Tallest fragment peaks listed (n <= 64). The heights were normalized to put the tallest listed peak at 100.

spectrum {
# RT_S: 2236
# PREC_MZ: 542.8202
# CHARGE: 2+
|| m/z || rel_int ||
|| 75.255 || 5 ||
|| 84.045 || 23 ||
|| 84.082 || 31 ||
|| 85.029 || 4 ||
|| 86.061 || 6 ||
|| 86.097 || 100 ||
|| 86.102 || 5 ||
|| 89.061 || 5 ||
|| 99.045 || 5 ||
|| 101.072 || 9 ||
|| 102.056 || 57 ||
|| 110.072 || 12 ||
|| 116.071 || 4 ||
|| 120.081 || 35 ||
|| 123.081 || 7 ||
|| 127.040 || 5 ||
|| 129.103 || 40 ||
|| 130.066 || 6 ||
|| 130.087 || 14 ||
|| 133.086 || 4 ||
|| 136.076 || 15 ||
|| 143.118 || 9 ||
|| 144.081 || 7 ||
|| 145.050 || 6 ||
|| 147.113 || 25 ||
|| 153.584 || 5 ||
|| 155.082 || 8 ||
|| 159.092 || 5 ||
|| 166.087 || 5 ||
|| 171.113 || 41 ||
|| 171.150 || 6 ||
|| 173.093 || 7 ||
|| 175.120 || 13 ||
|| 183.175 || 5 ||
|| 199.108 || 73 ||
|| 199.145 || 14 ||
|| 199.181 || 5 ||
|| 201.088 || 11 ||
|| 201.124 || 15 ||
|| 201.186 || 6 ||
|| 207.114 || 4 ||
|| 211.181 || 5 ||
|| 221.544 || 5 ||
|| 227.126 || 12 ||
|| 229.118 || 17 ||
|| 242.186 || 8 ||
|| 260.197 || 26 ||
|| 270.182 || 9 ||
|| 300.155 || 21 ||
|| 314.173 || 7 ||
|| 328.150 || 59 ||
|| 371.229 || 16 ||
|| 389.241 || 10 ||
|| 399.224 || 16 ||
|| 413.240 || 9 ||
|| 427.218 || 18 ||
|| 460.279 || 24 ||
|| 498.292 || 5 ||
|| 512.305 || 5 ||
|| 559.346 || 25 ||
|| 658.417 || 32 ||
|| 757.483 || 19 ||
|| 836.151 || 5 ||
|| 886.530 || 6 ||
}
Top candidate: [Formyl]-AVEVVVAELK 90%
Modifications: formylation on the N-terminus | Error: +7.6 ppm | Cleavages seen: 8 of 9 | Order not fixed by the main ion series: A1-V2
Peak labels: imm(L/I) 86.10; b2 199.11; b3 328.15; imm(E) 102.06; a2 171.11; y1-H2O 129.10; y6 658.42; imm(K-NH3) 84.08; y2 260.20; y5 559.35; y1 147.11; y4 460.28; imm(E-H2O) 84.05; a3 300.16; y7 757.48; b4 427.22; internal-VE 229.12; y3-H2O 371.23; a4 399.22; internal-VE-CO 201.12; internal-VV 199.15; y1-NH3 130.09; internal-AE 201.09; y3 389.24; internal-VVA 270.18; internal-VAEL 413.24; y2-H2O 242.19; internal-AE-CO 173.09; internal-AEL 314.17; y8 886.53; internal-VV-CO 171.15

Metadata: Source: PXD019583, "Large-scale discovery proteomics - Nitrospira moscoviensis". Taxonomy: Nitrospira moscoviensis. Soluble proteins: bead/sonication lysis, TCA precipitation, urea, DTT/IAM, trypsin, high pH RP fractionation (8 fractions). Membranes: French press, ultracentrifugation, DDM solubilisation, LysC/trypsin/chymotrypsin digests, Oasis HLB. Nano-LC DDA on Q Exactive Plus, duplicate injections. Cleaved with trypsin.